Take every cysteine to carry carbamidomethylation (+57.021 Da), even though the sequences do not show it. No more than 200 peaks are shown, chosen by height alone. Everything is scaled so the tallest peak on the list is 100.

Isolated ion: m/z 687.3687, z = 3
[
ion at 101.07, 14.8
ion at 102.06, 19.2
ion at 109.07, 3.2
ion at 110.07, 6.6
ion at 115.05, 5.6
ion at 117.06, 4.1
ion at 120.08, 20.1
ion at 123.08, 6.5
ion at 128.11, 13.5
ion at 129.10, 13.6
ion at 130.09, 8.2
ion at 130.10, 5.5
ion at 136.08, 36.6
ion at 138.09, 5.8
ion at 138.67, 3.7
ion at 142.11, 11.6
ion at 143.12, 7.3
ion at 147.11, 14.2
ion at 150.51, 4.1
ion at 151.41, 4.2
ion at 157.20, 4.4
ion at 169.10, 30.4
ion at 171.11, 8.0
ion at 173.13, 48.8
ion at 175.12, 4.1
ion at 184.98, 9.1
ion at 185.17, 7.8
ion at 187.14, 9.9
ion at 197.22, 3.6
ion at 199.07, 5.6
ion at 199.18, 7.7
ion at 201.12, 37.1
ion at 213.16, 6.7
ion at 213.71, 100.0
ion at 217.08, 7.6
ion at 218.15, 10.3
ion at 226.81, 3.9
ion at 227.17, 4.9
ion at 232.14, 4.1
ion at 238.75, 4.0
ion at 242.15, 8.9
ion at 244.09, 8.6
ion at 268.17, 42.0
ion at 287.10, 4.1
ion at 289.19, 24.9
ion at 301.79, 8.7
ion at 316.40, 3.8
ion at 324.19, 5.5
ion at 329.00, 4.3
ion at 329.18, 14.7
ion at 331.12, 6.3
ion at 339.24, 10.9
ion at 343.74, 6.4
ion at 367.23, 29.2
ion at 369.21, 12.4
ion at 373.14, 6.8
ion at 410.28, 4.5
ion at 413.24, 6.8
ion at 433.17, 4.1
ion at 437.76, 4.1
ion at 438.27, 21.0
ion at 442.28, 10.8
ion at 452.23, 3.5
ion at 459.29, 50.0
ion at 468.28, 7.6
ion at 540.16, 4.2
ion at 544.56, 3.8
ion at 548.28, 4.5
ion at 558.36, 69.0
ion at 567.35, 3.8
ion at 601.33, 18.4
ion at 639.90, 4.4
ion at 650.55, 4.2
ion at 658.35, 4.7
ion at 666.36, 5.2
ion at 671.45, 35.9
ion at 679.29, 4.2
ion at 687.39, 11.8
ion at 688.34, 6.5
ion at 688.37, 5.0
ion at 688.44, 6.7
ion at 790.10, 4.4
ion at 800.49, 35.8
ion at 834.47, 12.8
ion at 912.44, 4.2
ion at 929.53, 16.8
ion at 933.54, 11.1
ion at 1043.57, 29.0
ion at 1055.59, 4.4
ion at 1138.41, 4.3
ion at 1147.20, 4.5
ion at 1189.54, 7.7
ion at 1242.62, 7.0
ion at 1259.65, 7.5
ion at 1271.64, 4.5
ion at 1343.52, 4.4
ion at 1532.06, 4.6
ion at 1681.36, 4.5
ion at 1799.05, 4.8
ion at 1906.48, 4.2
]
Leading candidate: VTPAVVAYSENEEIVGLAAK [very high]
PTMs: none
Elemental formula: C92H150N22O31
Calculated mass: 2059.0837 Da
Share of listed intensity explained: 51%
Cleavages seen: 14 of 19
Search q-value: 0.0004
Neutral mass: 2059.084 Da
Order taken from the database: V1-T2, P3-A4, A7-Y8, S9-E10, G16-L17
Fragment ions: 147.11 y1, 218.15 y2, 289.19 y3, 459.29 y5, 558.36 y6, 671.45 y7, 800.49 y8, 929.53 y9, 1043.57 y10, 1259.65 y12, 201.12 b2, 369.21 b4, 468.28 b5, 567.35 b6, 129.10 y1-H2O, 130.09 y1-NH3, 1242.62 y12-NH3, 173.13 a2, 242.15 internal-GLA, 268.17 internal-PAV, 331.12 internal-SEN, 367.23 internal-PAVV, 373.14 internal-ENE, 438.27 internal-PAVVA, 601.33 internal-PAVVAY, 102.06 immonium E, 136.08 immonium Y

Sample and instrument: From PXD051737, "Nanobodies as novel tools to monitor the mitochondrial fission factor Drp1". Sampled organism(s): Homo sapiens. Experimental condition: strain: HEK293; material: cell lysate pull-down (bound fraction); extract: nanotrap immunoprecipitation. Cleaved with trypsin. Spectra were acquired on Q Exactive HF. Where isotope peaks gave a fragment's charge, it was converted to its singly charged m/z.